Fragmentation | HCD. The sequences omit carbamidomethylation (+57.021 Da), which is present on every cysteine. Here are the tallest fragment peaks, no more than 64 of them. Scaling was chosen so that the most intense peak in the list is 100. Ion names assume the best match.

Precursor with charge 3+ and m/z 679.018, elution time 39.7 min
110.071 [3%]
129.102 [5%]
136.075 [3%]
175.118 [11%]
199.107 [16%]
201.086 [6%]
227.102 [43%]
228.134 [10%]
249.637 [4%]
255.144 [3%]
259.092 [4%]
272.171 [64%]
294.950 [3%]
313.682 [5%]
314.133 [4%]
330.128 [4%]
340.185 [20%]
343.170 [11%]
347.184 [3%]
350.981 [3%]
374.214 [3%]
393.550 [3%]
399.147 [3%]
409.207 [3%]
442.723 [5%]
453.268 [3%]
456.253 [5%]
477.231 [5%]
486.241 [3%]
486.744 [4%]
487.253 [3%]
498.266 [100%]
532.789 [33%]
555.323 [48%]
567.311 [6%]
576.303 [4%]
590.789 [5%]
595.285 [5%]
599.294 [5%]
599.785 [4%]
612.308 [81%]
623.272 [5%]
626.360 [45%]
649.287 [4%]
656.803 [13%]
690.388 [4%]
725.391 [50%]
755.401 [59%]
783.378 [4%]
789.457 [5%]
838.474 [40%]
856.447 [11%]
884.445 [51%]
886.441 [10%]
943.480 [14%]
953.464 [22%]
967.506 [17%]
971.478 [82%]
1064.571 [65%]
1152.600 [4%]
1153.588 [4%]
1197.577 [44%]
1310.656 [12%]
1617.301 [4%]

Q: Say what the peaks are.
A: y(1) = 175.118 | PE-28 internal = 199.107 | AE internal = 201.086 | PE internal = 227.102 | LN internal = 228.134 | y(4)(2+) = 249.637 | y(2)-17 = 255.144 | EE internal = 259.092 | y(2) = 272.171 | b(6)(2+) = 313.682 | ESP internal = 314.133 | AEE internal = 330.128 | PEL internal = 340.185 | b(3) = 343.170 | b(8)(2+) = 442.723 | PELL internal = 453.268 | b(4) = 456.253 | b(9)-18(2+) = 477.231 | b(9)(2+) = 486.241 | b(9)(2+)+i = 486.744 | y(4) = 498.266 | y(9)(2+) = 532.789 | b(5) = 555.323 | PELLN internal = 567.311 | y(10)(2+) = 576.303 | y(5)-17 = 595.285 | b(11)(2+) = 599.294 | y(5) = 612.308 | b(6) = 626.360 | y(6) = 725.391 | b(7) = 755.401 | y(7) = 838.474 | a(8) = 856.447 | b(8) = 884.445 | a(9) = 943.480 | b(9)-18 = 953.464 | y(8) = 967.506 | b(9) = 971.478 | y(9) = 1064.571 | b(11) = 1197.577 | b(12) = 1310.656

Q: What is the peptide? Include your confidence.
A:
1) RADLVAEESPELLNPEPR - very high

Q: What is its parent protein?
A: Zinc transporter ZIP4 (SLC39A4, Q6P5W5), residues 470 to 487.

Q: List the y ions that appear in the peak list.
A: y1, y2, y4, y5, y6, y7, y8, y9 and y10.

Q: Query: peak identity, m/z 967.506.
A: m/z 967.506 is labelled y(8), which refers to the last 8 residues (ELLNPEPR), charge 1+.

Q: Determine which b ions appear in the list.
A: b3, b4, b5, b6, b7, b8, b9, b11 and b12.